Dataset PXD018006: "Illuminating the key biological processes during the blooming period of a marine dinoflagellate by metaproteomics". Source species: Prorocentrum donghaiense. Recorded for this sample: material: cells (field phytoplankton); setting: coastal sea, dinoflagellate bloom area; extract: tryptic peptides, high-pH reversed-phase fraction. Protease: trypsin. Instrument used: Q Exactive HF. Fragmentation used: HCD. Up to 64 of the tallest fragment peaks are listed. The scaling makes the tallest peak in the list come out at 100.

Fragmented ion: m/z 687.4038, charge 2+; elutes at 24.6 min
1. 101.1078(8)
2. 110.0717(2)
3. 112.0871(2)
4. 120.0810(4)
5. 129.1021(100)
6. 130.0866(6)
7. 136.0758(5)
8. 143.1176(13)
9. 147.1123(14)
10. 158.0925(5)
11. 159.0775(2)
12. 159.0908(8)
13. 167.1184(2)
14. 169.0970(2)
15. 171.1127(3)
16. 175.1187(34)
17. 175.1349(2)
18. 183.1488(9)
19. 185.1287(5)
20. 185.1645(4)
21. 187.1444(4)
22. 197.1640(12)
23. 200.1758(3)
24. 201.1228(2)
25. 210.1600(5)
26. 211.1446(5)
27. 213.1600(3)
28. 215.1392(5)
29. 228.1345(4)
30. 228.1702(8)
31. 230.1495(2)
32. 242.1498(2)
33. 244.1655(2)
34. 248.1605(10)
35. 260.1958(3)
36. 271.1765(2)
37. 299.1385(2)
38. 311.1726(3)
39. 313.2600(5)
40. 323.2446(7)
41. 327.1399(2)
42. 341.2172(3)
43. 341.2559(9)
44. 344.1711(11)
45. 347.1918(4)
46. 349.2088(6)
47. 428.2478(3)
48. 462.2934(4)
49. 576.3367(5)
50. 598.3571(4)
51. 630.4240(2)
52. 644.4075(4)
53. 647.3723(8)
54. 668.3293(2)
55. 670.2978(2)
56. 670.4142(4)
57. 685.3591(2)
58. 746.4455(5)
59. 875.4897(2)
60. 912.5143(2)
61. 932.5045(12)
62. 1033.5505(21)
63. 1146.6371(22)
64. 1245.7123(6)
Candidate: KVITGEVANLTTK (very high)
Calculated mass: 1372.7926 Da
Error: +0.3 ppm
Explained intensity: 59%
Backbone bonds with an ion: 12 of 12
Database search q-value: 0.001
Protein match: Uncharacterized protein (PCOR1329_LOCUS28234, A0ABN9SBI7)
Position in protein: 12-24
Ions assigned:
1. 101.1078(8) (a1)
2. 110.0717(2) (none)
3. 112.0871(2) (none)
4. 120.0810(4) (none)
5. 129.1021(100) (y1-H2O)
6. 130.0866(6) (y1-NH3)
7. 136.0758(5) (none)
8. 143.1176(13) (none)
9. 147.1123(14) (y1)
10. 158.0925(5) (none)
11. 159.0775(2) (none)
12. 159.0908(8) (none)
13. 167.1184(2) (none)
14. 169.0970(2) (none)
15. 171.1127(3) (none)
16. 175.1187(34) (none)
17. 175.1349(2) (none)
18. 183.1488(9) (none)
19. 185.1287(5) (none)
20. 185.1645(4) (none)
21. 187.1444(4) (none)
22. 197.1640(12) (none)
23. 200.1758(3) (a2)
24. 201.1228(2) (none)
25. 210.1600(5) (b2-H2O)
26. 211.1446(5) (b2-NH3)
27. 213.1600(3) (none)
28. 215.1392(5) (none)
29. 228.1345(4) (none)
30. 228.1702(8) (b2)
31. 230.1495(2) (y2-H2O)
32. 242.1498(2) (none)
33. 244.1655(2) (none)
34. 248.1605(10) (y2)
35. 260.1958(3) (none)
36. 271.1765(2) (none)
37. 299.1385(2) (none)
38. 311.1726(3) (none)
39. 313.2600(5) (a3)
40. 323.2446(7) (b3-H2O)
41. 327.1399(2) (none)
42. 341.2172(3) (none)
43. 341.2559(9) (b3)
44. 344.1711(11) (none)
45. 347.1918(4) (none)
46. 349.2088(6) (y3)
47. 428.2478(3) (none)
48. 462.2934(4) (y4)
49. 576.3367(5) (y5)
50. 598.3571(4) (none)
51. 630.4240(2) (none)
52. 644.4075(4) (none)
53. 647.3723(8) (y6)
54. 668.3293(2) (none)
55. 670.2978(2) (none)
56. 670.4142(4) (none)
57. 685.3591(2) (none)
58. 746.4455(5) (y7)
59. 875.4897(2) (y8)
60. 912.5143(2) (b9)
61. 932.5045(12) (y9)
62. 1033.5505(21) (y10)
63. 1146.6371(22) (y11)
64. 1245.7123(6) (y12)